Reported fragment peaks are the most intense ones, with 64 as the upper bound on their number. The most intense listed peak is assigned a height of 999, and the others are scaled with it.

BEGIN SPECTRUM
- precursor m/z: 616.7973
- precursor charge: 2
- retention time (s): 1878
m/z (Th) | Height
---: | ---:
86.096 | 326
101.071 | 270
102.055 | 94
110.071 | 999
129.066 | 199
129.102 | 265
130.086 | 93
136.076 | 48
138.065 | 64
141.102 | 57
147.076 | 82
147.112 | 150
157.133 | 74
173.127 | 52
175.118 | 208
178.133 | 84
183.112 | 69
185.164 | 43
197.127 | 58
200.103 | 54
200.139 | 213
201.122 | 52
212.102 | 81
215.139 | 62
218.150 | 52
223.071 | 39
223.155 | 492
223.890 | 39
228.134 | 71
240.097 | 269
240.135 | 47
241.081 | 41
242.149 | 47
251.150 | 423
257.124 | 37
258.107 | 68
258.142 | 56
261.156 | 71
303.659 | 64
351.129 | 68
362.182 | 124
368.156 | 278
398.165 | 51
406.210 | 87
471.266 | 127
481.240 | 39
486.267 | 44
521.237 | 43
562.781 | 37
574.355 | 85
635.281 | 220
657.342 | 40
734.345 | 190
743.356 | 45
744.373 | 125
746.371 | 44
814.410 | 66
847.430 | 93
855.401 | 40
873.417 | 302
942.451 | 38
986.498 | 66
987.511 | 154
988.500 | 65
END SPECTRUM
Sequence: EQQLVNDC[Carbamidomethyl]VK
ID confidence: 0.99
Calculated monoisotopic mass: 1231.5867 Da; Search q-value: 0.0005; Organism: Homo sapiens; Measured neutral mass: 1231.580 Da
Identified fragments:
m/z 86.10: imm L/I
m/z 101.07: imm Q
m/z 102.06: a1
m/z 129.10: y1-H2O
m/z 130.09: y1-NH3
m/z 147.11: y1
m/z 240.10: b2-H2O
m/z 241.08: b2-NH3
m/z 258.11: b2
m/z 368.16: b3-H2O
m/z 406.21: y3
m/z 481.24: b4-H2O
m/z 521.24: y4
m/z 635.28: y5
m/z 734.35: y6
m/z 847.43: y7

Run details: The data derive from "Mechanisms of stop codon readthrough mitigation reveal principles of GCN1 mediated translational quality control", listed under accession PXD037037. The study covers Caenorhabditis elegans and Homo sapiens. Protease: trypsin. The peptide ions were fragmented by HCD; the mass spectrometer was Q Exactive HF.